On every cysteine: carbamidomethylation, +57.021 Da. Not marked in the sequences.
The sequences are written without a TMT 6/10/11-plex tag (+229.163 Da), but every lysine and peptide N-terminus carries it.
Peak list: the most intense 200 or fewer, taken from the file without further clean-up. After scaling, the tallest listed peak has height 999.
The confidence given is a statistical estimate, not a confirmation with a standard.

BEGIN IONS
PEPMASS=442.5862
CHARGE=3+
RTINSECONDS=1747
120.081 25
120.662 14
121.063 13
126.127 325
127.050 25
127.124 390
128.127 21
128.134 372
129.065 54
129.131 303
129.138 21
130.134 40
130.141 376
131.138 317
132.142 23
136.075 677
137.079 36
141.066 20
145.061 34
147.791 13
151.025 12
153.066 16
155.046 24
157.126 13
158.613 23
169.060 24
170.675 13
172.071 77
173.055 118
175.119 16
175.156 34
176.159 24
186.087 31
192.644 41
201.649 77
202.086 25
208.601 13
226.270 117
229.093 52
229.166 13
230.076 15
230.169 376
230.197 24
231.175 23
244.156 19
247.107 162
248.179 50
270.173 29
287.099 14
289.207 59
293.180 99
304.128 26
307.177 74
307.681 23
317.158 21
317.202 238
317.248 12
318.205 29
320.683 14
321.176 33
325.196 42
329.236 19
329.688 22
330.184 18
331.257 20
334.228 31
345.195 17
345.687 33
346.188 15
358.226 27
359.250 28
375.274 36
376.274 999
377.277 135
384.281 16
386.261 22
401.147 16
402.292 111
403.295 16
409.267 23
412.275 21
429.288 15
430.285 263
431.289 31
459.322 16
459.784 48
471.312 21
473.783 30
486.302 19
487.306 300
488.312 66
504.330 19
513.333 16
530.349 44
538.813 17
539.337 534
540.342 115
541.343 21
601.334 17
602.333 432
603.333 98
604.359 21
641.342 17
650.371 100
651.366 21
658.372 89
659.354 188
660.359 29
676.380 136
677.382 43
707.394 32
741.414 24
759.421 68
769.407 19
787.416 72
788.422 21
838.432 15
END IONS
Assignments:
376.274 y1+ +K
539.337 y2+ +Y
270.173 y2++
317.202 b1+ +S
430.285 b2+ +I
487.306 b3+ +G
602.333 b4+ +D
659.354 b5+ +G
787.416 b6+ +Q
359.250 y1-NH3+
650.371 y3-NH3+
707.394 y4-NH3+
412.275 b2-H2O+
641.342 b5-H2O+
769.407 b6-H2O+
289.207 a1+
402.292 a2+
759.421 a6+
145.061 int GD-CO
173.055 int GD
186.087 int GQ
230.076 int GDG
136.075 Y immonium
230.169 cleaved tag
126.127 reporter ion
127.124 reporter ion
128.127 reporter ion
128.134 reporter ion
129.131 reporter ion
129.138 reporter ion
130.134 reporter ion
130.141 reporter ion
131.138 reporter ion
132.142 reporter ion M+1
137.079 Y immonium M+1
231.175 cleaved tag M+1
318.205 b1+ M+1
377.277 y1+ M+1
403.295 a2+ M+1
431.289 b2+ M+1
488.312 b3+ M+1
540.342 y2+ M+1
541.343 y2+ M+2
603.333 b4+ M+1
660.359 b5+ M+1
788.422 b6+ M+1
Possible sequences:
#1 SIGDGQYK (prob. 99%)
Calculated monoisotopic mass: 1324.7393 Da
Explained intensity: 77%
Bonds covered: 7 of 7
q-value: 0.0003
Source protein: Integrin-linked kinase-associated serine/threonine phosphatase 2C (ILKAP, Q9H0C8)
Species: Homo sapiens
Precursor neutral mass: 1324.737 Da
Order not shown by the fragments: none

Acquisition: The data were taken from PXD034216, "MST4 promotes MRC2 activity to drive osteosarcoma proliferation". The sample was sourced from Homo sapiens. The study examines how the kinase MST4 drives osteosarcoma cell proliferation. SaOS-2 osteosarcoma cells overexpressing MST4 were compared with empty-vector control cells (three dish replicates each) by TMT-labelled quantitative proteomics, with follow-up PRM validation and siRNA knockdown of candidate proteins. Experimental condition: strain: SaOS-2; material: osteosarcoma cells; tmt mix: MST4 overexpression and empty vector control, three replicates each. For digestion, trypsin was used. Spectra were acquired by HCD fragmentation; the instrument was Orbitrap Fusion.